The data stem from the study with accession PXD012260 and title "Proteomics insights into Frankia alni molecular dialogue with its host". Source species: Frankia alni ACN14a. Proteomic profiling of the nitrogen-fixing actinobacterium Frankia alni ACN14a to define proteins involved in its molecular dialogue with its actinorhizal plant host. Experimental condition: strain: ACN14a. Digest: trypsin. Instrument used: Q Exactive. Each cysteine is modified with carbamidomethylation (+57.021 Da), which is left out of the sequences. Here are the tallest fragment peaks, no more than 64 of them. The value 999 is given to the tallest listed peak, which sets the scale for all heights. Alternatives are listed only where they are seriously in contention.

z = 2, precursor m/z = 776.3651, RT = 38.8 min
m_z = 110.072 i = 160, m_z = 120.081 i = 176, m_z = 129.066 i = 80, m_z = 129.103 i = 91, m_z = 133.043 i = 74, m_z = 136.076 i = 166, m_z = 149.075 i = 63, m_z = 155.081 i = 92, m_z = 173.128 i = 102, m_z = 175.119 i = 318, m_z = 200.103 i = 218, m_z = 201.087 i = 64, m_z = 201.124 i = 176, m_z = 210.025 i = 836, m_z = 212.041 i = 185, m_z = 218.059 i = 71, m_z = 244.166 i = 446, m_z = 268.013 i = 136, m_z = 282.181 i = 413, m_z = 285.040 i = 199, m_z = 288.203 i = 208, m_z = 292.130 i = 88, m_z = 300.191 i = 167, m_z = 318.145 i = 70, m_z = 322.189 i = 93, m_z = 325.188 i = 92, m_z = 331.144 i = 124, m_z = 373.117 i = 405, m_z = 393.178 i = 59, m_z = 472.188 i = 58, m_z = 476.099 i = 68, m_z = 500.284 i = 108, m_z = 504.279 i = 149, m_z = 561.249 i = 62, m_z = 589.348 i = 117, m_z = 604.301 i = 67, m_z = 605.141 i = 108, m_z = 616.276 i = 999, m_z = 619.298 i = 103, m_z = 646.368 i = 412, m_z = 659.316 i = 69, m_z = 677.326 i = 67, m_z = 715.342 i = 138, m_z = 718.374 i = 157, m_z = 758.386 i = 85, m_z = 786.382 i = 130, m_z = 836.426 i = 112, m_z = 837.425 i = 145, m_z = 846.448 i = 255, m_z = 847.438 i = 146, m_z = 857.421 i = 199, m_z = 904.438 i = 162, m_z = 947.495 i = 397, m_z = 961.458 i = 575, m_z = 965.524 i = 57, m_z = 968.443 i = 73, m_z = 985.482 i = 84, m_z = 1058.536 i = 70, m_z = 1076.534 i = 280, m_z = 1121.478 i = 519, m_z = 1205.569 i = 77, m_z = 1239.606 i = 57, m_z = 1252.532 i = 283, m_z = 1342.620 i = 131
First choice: GAAFGYQAAVPCDPK, probability 99%
Molecular formula: C69H102N18O21S | Theoretical neutral mass: 1550.7188 Da | Explained intensity: 29% | Bond coverage: 9 of 14 | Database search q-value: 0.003 | Source protein: ATP-binding protein (Partial match) (FRAAL0035, Q0RUM1) | Location: 265-279 | Species: Frankia alni
Peak annotations:
- imm(F), 120.08
- b2, 129.07
- y1-H2O, 129.10
- imm(C(cam)), 133.04
- imm(Y), 136.08
- b3, 200.10
- y2, 244.17
- internal PCD, 373.12
- internal VPCD, 472.19
- y5, 616.28
- y6, 715.34
- y7, 786.38
- y8, 857.42
- y9-NH3, 968.44
- y9, 985.48
- y11, 1205.57
Likely interfering peptide: LSVMCGGEVDTVER/2 at m/z 776.36, with y1 175.12, b2 201.12, b3 300.19, y4 504.28, y6 718.37, y8 904.44, y9 961.46, y11 1252.53